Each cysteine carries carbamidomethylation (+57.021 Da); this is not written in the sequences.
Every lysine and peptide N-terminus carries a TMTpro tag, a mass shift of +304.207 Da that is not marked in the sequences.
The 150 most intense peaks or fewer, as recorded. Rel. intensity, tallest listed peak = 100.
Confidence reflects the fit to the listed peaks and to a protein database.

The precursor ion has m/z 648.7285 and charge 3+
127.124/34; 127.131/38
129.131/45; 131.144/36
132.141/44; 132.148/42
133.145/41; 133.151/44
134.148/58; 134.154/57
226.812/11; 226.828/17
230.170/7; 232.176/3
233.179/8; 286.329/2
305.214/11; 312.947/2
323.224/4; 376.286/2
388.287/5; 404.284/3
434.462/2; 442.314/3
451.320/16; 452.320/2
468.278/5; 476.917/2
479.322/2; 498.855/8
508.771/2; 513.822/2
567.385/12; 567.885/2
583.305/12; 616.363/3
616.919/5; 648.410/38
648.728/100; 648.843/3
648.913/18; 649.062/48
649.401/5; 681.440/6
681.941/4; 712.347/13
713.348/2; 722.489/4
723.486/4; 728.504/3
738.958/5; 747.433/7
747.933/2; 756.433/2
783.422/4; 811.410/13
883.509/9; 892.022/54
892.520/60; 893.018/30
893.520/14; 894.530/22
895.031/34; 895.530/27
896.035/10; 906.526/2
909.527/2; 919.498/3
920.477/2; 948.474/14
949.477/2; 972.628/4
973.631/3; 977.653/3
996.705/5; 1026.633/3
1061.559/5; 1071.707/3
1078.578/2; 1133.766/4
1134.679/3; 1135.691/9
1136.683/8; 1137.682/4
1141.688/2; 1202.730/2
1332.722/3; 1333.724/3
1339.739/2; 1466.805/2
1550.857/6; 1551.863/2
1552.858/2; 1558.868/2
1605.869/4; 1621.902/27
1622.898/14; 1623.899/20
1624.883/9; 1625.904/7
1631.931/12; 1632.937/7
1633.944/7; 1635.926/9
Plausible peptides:
1. YDEVHLKK [very high]
Modified residues: only the fixed ones | Share of listed intensity explained: 56% | From protein: Endonuclease/exonuclease/phosphatase domain-containing protein (Bd2360, Q6MKM8) | Observed mass: 1943.164 Da | Residues the ladder does not order: none
Labelled peaks: 127.124 reporter ion, 127.131 reporter ion, 129.131 reporter ion, 131.144 reporter ion, 132.141 reporter ion, 132.148 reporter ion, 133.145 reporter ion, 133.151 reporter ion, 134.148 reporter ion, 134.154 reporter ion, 305.214 whole tag, 442.314 y2(2+), 451.320 y1, 452.320 y1 iso1, 468.278 b1, 498.855 y3(2+), 567.385 y4(2+), 567.885 y4(2+) iso1, 583.305 b2, 616.919 y5(2+), 648.728 prec(3+), 649.062 prec(3+) iso1, 649.401 prec(3+) iso2, 681.440 y6(2+), 681.941 y6(2+) iso1, 712.347 b3, 713.348 b3 iso1, 738.958 y7(2+), 747.433 b7(2+), 747.933 b7(2+) iso1, 783.422 a4, 811.410 b4, 920.477 a5, 948.474 b5, 949.477 b5 iso1, 996.705 y3, 1061.559 b6, 1133.766 y4

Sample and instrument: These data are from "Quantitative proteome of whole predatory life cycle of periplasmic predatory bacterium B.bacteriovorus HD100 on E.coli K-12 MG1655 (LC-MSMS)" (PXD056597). Sample origin: Bdellovibrio bacteriovorus HD100. Experimental condition: strain: HD100 and K-12 MG1655; material: cell pellet; genotype: wild type; medium: Ca/HEPES buffer. The digesting enzyme was trypsin. For these measurements the instrument was Orbitrap Fusion Lumos.